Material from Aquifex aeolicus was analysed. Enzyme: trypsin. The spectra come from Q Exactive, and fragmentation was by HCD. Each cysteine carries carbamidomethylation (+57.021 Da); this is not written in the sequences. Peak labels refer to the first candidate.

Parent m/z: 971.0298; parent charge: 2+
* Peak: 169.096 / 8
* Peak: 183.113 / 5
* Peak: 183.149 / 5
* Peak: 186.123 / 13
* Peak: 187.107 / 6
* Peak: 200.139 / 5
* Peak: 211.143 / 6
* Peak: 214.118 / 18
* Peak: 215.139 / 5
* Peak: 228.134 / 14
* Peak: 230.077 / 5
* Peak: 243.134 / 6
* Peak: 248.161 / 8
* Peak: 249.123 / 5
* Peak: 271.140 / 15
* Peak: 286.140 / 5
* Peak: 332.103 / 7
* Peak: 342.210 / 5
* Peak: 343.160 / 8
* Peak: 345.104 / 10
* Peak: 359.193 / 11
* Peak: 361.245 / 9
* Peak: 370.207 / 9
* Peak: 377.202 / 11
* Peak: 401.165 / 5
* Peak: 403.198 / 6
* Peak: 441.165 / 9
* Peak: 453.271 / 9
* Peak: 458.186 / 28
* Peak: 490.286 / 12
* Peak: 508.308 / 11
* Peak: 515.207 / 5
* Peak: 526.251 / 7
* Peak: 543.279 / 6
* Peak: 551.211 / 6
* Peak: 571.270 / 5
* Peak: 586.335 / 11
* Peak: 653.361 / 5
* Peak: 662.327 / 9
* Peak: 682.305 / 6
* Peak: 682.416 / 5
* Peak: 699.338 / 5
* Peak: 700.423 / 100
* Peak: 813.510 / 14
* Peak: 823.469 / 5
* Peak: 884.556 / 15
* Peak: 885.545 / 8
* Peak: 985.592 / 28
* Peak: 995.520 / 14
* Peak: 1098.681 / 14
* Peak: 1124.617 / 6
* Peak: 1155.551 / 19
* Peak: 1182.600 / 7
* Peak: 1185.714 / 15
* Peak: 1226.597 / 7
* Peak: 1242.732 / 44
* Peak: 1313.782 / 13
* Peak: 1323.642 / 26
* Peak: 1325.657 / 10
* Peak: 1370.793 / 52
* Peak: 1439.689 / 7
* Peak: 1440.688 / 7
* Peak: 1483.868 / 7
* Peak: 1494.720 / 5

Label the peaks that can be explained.
183.15 -> int. LP-CO | 200.14 -> a2 | 211.14 -> int. LP | 215.14 -> int. LT | 228.13 -> b2 | 230.08 -> int. ND | 243.13 -> int. IE | 248.16 -> y2 | 286.14 -> int. DLG | 343.16 -> b3 | 345.10 -> int. NDD | 359.19 -> y3-H2O | 377.20 -> y3 | 401.17 -> int. DDLG | 441.17 -> b4-NH3 | 453.27 -> int. PIIE | 458.19 -> b4 | 490.29 -> y4 | 543.28 -> a5 | 571.27 -> b5 | 586.34 -> y5-NH3 | 682.31 -> b7-NH3 | 682.42 -> y6-H2O | 699.34 -> b7 | 700.42 -> y6 | 813.51 -> y7 | 884.56 -> y8 | 985.59 -> y9 | 1098.68 -> y10 | 1185.71 -> y11 | 1242.73 -> y12 | 1313.78 -> y13 | 1370.79 -> y14 | 1483.87 -> y15

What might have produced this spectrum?
  LNDDLGAGSLTALPIIETK (99%)

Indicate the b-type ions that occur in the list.
b2, b3, b4, b5 and b7.